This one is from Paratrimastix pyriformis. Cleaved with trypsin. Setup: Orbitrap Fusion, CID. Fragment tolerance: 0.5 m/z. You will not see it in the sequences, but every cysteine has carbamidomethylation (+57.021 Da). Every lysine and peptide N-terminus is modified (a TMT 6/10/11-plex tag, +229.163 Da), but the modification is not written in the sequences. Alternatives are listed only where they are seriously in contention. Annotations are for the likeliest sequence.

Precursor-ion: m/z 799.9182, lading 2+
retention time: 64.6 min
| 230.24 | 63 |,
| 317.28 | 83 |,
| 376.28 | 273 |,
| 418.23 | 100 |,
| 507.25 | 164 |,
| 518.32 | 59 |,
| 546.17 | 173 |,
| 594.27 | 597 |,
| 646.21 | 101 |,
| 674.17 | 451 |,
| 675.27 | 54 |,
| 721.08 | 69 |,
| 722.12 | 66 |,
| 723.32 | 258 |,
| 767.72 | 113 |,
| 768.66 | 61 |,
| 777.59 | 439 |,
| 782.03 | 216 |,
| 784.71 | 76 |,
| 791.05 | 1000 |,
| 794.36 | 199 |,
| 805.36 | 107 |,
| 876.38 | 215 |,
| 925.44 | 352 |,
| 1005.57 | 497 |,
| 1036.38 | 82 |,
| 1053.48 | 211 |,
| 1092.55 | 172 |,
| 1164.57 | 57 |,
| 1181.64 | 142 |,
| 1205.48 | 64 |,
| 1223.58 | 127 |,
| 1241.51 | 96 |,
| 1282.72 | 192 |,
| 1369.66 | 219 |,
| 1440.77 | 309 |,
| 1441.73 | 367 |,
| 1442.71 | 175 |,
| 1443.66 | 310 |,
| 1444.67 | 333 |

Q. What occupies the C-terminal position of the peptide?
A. K, lysine.

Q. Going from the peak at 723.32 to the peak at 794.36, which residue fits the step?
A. The spacing comes out at 71.04. That corresponds to alanine (A), residue mass 71.04.

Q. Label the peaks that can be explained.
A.
- y1 +K, 376.28
- y2 +M, 507.25
- y3 +S, 594.27
- y4 +E, 723.32
- y5 +A, 794.36
- y6 +M, 925.44
- y7 +Q, 1053.48
- y8 +Q, 1181.64
- y9 +T, 1282.72
- b1 +S, 317.28
- b2 +T, 418.23
- b3 +Q, 546.17
- b4 +Q, 674.17
- b5 +M, 805.36
- b6 +A, 876.38
- b7 +E, 1005.57
- b8 +S, 1092.55
- b9 +M, 1223.58
- y7-NH3, 1036.38
- y8-NH3, 1164.57
- b9-H2O, 1205.48
- a3, 518.32
- a4, 646.21
- parent-H2O²⁺, 791.05
- b4+i, 675.27

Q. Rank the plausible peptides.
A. STQQMAESMK - 0.99

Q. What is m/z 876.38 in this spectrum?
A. m/z 876.38 is b6: the first 6 residues (STQQMA), charge 1+.

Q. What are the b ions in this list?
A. b1, b2, b3, b4, b5, b6, b7, b8 and b9.

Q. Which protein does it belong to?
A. SNF7 family protein (PAPYR_4146, A0ABQ8UN83), residues 95 to 104.

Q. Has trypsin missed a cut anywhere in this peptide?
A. It has none.